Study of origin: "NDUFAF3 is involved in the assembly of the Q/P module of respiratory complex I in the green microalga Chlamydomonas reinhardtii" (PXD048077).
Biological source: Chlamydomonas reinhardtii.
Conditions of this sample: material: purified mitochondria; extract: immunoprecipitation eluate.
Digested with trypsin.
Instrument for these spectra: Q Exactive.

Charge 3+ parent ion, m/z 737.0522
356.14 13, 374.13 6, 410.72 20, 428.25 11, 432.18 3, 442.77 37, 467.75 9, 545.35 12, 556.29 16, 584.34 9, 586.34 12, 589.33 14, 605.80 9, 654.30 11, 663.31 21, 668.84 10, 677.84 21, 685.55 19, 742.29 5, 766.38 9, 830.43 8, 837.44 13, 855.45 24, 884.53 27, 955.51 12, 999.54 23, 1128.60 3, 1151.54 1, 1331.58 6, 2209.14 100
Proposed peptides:
#1 ALDKVGPSSPEEDPEIGSILR [90%]
Elemental formula: C95H157N25O35
Mass error: +3.3 ppm
Explained intensity: 79%
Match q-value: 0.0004
Source protein: Protein kinase domain-containing protein (CHLRE_09g393650v5, A0A2K3DDD0)
Position in protein: 95-115
Taxon: Chlamydomonas reinhardtii
Observed mass: 2208.135 Da
Matched peaks: y5 = 545.35, y8 = 884.53, y8^2 = 442.77, y9 = 999.54, y10 = 1128.60, y12^2 = 677.84, y18^2 = 955.51, b4 = 428.25, b6 = 584.34, b9 = 855.45, b12^2 = 605.80, b13^2 = 663.31, y10-NH3^2 = 556.29, y12-H2O^2 = 668.84, b9-H2O = 837.44, b10-H2O^2 = 467.75, b13-H2O^2 = 654.30, precursor = 2209.14, internal PEE = 356.14